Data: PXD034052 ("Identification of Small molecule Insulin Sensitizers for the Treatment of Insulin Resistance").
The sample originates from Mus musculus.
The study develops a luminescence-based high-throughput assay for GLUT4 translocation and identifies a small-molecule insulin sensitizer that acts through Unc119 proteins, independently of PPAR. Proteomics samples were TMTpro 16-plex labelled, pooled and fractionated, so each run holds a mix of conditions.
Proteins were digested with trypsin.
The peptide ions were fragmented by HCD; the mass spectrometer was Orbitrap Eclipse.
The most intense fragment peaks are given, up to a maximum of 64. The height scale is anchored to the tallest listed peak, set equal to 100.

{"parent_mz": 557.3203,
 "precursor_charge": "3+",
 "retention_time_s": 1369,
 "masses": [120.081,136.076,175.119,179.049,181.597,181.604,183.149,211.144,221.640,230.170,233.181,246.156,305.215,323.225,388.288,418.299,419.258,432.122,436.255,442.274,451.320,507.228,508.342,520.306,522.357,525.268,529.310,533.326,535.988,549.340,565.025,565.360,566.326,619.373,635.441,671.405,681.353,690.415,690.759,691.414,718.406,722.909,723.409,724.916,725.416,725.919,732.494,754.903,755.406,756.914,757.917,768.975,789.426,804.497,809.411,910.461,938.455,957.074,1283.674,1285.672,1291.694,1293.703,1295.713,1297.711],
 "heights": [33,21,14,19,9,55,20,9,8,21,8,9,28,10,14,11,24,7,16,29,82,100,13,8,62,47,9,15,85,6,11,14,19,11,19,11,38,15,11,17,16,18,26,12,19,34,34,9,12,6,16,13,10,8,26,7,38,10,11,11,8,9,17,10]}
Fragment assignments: y1 +K[TMTpro] at 451.320; y2 +A at 522.357; y3 +L at 635.441; y4 +P at 732.494; b1 +[TMTpro]-N at 419.258; b2 +F at 566.326; b3 +D at 681.353; b4 +Q at 809.411; b5 +E at 938.455; a5 at 910.461; F immonium at 120.081; intact tag at 305.215
Rank 1: [TMTpro]-NFDQEPLAK[TMTpro] - 99%
Modifications: a TMTpro tag on the N-terminus and a TMTpro tag on K9
Theoretical neutral mass: 1668.9332 Da
Matched intensity: 31%
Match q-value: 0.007
Observed mass: 1668.939 Da
Order not shown by the fragments: none